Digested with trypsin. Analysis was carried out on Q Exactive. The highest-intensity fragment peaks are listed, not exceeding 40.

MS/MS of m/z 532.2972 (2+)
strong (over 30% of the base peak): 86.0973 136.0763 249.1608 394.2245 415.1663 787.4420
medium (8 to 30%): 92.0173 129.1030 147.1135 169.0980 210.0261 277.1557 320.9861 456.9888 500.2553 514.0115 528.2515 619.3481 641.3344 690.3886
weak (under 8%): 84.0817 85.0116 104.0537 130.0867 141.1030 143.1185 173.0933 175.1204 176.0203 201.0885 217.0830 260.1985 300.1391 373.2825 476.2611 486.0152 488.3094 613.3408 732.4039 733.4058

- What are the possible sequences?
  IYPAMDILK
Match probability: 0.99

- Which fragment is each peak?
  86.10 imm L/I; 136.08 imm Y; 249.16 a2+; 394.22 y7++; 787.44 y7+; 415.17 int(PAMD); 690.39 y6+; 528.25 int(PAMDI); 147.11 y1+; 619.35 y5+; 129.10 y1-H2O+; 277.16 b2+; 169.10 int(PA); 641.33 int(PAMDIL); 130.09 y1-NH3+; 141.10 int(PA-CO); 84.08 imm K-NH3; 373.28 y3+; 260.20 y2+; 488.31 y4+; 104.05 imm M; 300.14 int(PAM)

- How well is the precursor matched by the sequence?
  Error +1.4 ppm vs. calculated m/z 532.2965.

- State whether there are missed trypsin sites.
  The peptide contains none.